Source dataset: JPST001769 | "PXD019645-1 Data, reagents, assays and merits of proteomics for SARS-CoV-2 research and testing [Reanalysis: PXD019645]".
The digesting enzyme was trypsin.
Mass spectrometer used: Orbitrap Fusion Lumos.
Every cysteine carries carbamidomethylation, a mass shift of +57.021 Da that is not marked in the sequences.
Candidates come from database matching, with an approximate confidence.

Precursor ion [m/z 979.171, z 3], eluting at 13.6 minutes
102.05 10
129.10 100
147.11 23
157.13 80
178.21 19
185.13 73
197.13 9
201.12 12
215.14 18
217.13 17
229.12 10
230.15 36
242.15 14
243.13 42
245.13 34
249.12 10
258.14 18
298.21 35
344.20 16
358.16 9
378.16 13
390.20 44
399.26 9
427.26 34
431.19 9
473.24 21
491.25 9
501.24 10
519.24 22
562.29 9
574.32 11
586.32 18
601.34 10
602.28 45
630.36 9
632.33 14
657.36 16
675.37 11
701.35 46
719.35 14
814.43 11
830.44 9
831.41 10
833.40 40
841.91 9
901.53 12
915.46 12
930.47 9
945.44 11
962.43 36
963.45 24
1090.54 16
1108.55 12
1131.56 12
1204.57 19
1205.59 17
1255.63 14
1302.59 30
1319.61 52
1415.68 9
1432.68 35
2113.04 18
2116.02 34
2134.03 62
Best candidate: ALIEFTKPFVEEVIDNKENSLENEK
Reliability: secure, 99%
Mods: none | Monoisotopic mass: 2934.4862 Da | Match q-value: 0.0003 | Precursor neutral mass: 2934.491 Da | Stretches of unproven order: A1-L2, K7-V13, N23-E24
Peak annotations:
  102.05 imm. E
  129.10 y1-H2O
  147.11 y1
  157.13 a2
  185.13 b2
  201.12 internal-SL
  215.14 internal-IE-CO
  217.13 internal-PF-CO
  229.12 internal-VE
  230.15 internal-TK
  243.13 internal-IE
  245.13 internal-PF
  249.12 internal-FT
  258.14 y2-H2O
  298.21 b3
  344.20 internal-PFV
  358.16 internal-VEE
  378.16 internal-EFT
  390.20 y3
  399.26 a4
  427.26 b4
  473.24 internal-PFVE
  491.25 internal-IEFT
  501.24 y4-H2O
  519.24 y4
  574.32 b5
  602.28 internal-PFVEE
  632.33 y5
  657.36 b6-H2O
  675.37 b6
  701.35 y6-H2O
  719.35 y6
  833.40 y7
  962.43 y8
  1090.54 y9
  1204.57 y10
  1302.59 y11-NH3
  1319.61 y11
  1415.68 y12-NH3
  1432.68 y12
  2116.02 y18-NH3